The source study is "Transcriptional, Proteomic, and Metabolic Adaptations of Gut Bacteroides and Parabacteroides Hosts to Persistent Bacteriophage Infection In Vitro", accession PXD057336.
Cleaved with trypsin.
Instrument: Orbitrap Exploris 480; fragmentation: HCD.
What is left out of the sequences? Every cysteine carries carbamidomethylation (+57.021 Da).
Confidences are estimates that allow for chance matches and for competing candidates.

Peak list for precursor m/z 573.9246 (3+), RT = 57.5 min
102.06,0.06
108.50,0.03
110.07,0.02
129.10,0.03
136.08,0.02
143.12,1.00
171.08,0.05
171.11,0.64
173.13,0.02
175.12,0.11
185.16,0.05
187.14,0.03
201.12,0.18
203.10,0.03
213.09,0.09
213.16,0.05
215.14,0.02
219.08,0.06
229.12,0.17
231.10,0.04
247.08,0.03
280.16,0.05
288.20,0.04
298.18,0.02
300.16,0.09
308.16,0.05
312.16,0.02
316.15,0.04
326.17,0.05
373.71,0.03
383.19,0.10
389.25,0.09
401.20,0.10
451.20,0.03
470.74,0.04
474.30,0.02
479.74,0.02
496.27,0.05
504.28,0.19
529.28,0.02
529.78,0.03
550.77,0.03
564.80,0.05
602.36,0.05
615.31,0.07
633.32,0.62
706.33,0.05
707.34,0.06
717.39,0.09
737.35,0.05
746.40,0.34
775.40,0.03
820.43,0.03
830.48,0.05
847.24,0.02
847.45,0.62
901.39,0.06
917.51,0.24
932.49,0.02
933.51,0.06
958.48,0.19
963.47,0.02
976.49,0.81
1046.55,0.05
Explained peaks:
102.06,immonium E
110.07,immonium H
175.12,y1
219.08,a2
247.08,b2
308.16,y5-H2O^2
550.77,y10^2
615.31,y5-H2O
633.32,y5
737.35,y13^2
963.47,y9
Likeliest peptide: DMLMEHGATTSLEER
ID confidence: 90%
Mods: none; Elemental formula: C69H114N20O27S2; Error: -4.9 ppm; Intensity explained: 15%; From protein: Bifunctional purine biosynthesis protein PurH (purH, A0A415A727); Protein positions: 159-173; Precursor neutral mass: 1718.752 Da
Probably mixed in: AVETLEDTLR, 2+, precursor 573.80. Ions: b2 171.11, y2 288.20, b3 300.16, y3 389.25, b4 401.20, y4 504.28, y6 746.40, y7 847.45, y8 976.49